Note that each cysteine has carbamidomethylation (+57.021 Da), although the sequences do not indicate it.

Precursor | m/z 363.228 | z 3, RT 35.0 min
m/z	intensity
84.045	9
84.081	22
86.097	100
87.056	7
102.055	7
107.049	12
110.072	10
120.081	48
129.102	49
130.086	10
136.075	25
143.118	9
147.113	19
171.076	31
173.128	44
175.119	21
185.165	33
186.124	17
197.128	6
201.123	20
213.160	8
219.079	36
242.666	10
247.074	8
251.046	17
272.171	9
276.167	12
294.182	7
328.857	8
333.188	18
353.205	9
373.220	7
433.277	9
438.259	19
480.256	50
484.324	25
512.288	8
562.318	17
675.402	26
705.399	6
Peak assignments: imm(E-H2O) 84.045 | imm(K-NH3) 84.081 | imm(L/I) 86.097 | imm(E) 102.055 | y1-H2O 129.102 | y1-NH3 130.086 | y1 147.113 | a2 185.165 | b2 213.160 | y4 433.277 | y8^2 438.259 | y5 562.318 | y6 675.402
Putative peptide: VLSLIETGKK
Conf.: 99%
Modifications: none
Chemical formula: C49H90N12O15
Calculated mass: 1086.6649 Da
Matched intensity: 41%
Observed mass: 1086.662 Da
Order not shown by the fragments: V1-L2, S3-L4, T7-K9

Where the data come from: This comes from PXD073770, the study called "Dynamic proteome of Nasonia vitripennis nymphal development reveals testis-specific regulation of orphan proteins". Taxon: Nasonia vitripennis. Protease for the digest: trypsin. Instrument = Q Exactive HF.